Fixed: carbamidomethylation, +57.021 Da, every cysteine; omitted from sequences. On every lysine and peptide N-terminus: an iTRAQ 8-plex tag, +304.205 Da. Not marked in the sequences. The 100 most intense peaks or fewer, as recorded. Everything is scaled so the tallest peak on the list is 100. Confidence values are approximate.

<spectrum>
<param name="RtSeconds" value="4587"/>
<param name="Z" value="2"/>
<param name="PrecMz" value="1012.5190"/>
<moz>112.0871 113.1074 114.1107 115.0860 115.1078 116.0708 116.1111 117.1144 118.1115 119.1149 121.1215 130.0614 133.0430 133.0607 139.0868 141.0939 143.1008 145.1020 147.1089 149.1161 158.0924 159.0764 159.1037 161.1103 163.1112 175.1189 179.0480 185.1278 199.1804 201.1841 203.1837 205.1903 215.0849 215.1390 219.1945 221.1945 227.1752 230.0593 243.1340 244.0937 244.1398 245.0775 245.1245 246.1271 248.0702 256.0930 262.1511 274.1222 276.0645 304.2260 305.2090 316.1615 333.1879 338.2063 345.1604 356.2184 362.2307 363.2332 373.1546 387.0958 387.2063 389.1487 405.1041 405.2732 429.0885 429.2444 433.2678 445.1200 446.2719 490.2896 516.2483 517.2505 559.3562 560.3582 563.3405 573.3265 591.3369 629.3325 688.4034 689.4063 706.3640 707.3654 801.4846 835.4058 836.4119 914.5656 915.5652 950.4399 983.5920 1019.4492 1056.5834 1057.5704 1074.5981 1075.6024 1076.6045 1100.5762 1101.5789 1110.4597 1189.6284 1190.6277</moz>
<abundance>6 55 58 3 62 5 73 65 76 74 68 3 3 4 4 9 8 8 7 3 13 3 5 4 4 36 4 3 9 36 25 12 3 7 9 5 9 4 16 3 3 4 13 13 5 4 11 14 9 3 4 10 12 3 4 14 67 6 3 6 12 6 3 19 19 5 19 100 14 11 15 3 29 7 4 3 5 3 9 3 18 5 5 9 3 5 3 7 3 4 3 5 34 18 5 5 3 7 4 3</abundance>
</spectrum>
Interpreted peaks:
112.0871  R-NH3 immonium
113.1074  tag reporter
114.1107  tag reporter
115.1078  tag reporter
116.1111  tag reporter
117.1144  tag reporter
118.1115  tag reporter
119.1149  tag reporter
121.1215  tag reporter
133.0430  C(cam) immonium
158.0924  y1-NH3
159.0764  int(GT)
175.1189  y1
185.1278  int(LA)
199.1804  int(LI-CO)
215.1390  int(IE-CO)
227.1752  int(LI)
243.1340  int(IE)
244.1398  y2-H2O
245.0775  int(DE)
245.1245  y2-NH3
246.1271  int(CL-CO)
248.0702  int(N[Deamidated]C-CO)
262.1511  y2
274.1222  int(CL)
276.0645  int(N[Deamidated]C)
305.2090  tag ion
316.1615  y3-NH3
333.1879  y3
338.2063  int(LIE-H2O)
356.2184  int(LIE)
362.2307  b1
363.2332  b1 isotope
387.0958  int(EN[Deamidated]C-H2O)
387.2063  int(CLI)
389.1487  int(N[Deamidated]CL)
405.1041  int(EN[Deamidated]C)
405.2732  a2
429.2444  y4-NH3
433.2678  b2
446.2719  y4
490.2896  b3
516.2483  int(CLIE)
517.2505  int(CLIE) isotope
559.3562  y5
560.3582  y5 isotope
563.3405  a4
573.3265  b4-H2O
591.3369  b4
688.4034  y6
689.4063  y6 isotope
706.3640  b5
707.3654  b5 isotope
801.4846  y7
835.4058  b6
836.4119  b6 isotope
914.5656  y8
915.5652  y8 isotope
950.4399  b7
1056.5834  y9-H2O
1057.5704  y9-NH3
1074.5981  y9
1075.6024  y9 isotope
1076.6045  y9 2nd isotope
1110.4597  b8
1189.6284  y10
1190.6277  y10 isotope
Rank 1: GAGTDEN[Deamidated]CLIEILASR - very strong
Modified residues: deamidation on N7; Error: +1.8 ppm; Cleavages seen: 15 of 15; Neutral mass: 2023.023 Da; Stretches of unproven order: none

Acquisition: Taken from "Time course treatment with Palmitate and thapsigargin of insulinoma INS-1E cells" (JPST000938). Species: Rattus rattus. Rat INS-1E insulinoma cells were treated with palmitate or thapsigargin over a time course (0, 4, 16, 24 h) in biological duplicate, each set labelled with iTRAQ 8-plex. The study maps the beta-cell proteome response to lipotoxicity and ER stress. Conditions of this sample: material: INS-1E insulinoma cells; strain: INS-1E. Digestion: trypsin. Note that the data were acquired on LTQ Orbitrap Velos with HCD fragmentation.